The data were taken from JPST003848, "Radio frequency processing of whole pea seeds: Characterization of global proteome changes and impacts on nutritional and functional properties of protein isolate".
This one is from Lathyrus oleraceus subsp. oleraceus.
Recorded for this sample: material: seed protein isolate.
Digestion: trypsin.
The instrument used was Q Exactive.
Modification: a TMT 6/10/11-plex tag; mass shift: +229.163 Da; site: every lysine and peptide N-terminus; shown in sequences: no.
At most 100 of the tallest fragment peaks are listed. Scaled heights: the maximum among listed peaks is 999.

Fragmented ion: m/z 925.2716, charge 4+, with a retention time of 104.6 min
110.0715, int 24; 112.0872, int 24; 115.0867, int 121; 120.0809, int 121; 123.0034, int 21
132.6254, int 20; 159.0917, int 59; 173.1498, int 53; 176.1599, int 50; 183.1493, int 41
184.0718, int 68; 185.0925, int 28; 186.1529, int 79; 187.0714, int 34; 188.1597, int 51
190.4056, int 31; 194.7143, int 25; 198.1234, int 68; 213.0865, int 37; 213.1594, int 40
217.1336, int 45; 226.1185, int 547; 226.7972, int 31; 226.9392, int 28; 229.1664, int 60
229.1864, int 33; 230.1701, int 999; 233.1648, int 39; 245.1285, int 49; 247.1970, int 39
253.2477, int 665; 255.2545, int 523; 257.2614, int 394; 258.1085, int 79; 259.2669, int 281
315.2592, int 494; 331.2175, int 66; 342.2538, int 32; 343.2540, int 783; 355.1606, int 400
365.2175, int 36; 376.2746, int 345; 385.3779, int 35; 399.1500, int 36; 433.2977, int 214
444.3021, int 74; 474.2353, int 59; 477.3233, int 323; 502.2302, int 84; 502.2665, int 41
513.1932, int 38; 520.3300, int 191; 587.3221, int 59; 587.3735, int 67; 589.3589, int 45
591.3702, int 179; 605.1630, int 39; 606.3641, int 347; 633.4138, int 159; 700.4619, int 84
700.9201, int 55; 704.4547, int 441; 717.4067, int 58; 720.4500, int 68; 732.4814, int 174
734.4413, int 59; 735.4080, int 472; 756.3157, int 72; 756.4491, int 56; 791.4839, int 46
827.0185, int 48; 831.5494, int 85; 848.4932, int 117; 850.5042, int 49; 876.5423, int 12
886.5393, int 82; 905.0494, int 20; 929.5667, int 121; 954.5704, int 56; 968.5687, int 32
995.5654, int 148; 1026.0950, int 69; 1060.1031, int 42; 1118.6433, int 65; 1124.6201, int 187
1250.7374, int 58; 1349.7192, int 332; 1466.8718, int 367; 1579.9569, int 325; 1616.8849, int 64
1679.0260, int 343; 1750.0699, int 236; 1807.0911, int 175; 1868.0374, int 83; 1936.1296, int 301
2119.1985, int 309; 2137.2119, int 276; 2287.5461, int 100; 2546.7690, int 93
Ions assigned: 376.2746 = y1+; 477.3233 = y2+; 606.3641 = y3+; 735.4080 = y4+; 848.4932 = y5+; 995.5654 = y6+; 1124.6201 = y7+; 1349.7192 = y9+; 343.2540 = b1+; 587.3735 = b3+; 700.4619 = b4+; 886.5393 = b5+; 1466.8718 = b10+; 1579.9569 = b11+; 1679.0260 = b12+; 1750.0699 = b13+; 1807.0911 = b14+; 1936.1296 = b15+; 968.5687 = b15++; 2137.2119 = b17+; 1118.6433 = b18++; 717.4067 = y4-H2O+; 2119.1985 = b17-H2O+; 1060.1031 = b17-H2O++; 315.2592 = a1+; 185.0925 = int PD-CO; 187.0714 = int GE; 198.1234 = int PQ-CO; 213.0865 = int PD; 213.1594 = int VI; 217.1336 = int PF-CO; 226.1185 = int PQ; 245.1285 = int PF; 258.1085 = int QE; 355.1606 = int PQE; 502.2302 = int PQEF; 756.4491 = int PFLWVI; 112.0872 = R-NH3 immonium; 120.0809 = F immonium; 159.0917 = W immonium; 230.1701 = intact tag
Top hit: IPFLWVIRPDLVAGENSVLPQEFLEETK
Probability: 99%
Also possible: none found
Formula: C168[13C]8H275N37[15N]2O47 | Error: +1.0 ppm | Bonds covered: 20 of 27 | Observed mass: 3697.057 Da | Order not shown by the fragments: P2-F3, V6-D10, N16-S17, P20-Q21